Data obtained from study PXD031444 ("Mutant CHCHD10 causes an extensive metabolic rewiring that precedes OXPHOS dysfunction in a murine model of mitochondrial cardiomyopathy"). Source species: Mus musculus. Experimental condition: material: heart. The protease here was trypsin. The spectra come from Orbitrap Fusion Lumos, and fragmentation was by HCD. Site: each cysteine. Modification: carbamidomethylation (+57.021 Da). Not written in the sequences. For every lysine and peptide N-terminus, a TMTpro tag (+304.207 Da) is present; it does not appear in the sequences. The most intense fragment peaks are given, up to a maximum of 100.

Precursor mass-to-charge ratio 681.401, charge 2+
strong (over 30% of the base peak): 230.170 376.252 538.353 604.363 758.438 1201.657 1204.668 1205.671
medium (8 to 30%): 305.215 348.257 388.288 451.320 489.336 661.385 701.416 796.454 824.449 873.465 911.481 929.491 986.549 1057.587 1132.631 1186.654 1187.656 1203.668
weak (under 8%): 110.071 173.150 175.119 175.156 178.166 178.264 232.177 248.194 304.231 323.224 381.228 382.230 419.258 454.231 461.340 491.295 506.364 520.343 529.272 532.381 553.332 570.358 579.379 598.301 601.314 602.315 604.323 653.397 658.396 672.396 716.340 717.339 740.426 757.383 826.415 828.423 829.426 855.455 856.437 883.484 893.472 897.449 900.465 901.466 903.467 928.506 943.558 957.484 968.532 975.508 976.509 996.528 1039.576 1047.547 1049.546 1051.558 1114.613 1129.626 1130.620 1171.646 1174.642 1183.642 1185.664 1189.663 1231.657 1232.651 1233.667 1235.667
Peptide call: ALDGYSK, probability 0.99
Modified residues: only the fixed ones
Elemental formula: C49[13C]14H102N10[15N]4O18
Share of listed intensity explained: 50%
Bond coverage: 6 of 6
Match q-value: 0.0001
Residues the ladder does not order: none
Fragment annotation:
* 305.215 = tag ion
* 348.257 = a1
* 376.252 = b1
* 451.320 = y1
* 461.340 = a2
* 489.336 = b2
* 520.343 = y2-18
* 538.353 = y2
* 604.363 = b3
* 661.385 = b4
* 672.396 = precursor-18^2
* 701.416 = y3
* 740.426 = y4-18
* 758.438 = y4
* 796.454 = a5
* 824.449 = b5
* 855.455 = y5-18
* 856.437 = y5-17
* 873.465 = y5
* 883.484 = a6
* 893.472 = b6-18
* 911.481 = b6
* 968.532 = y6-18
* 986.549 = y6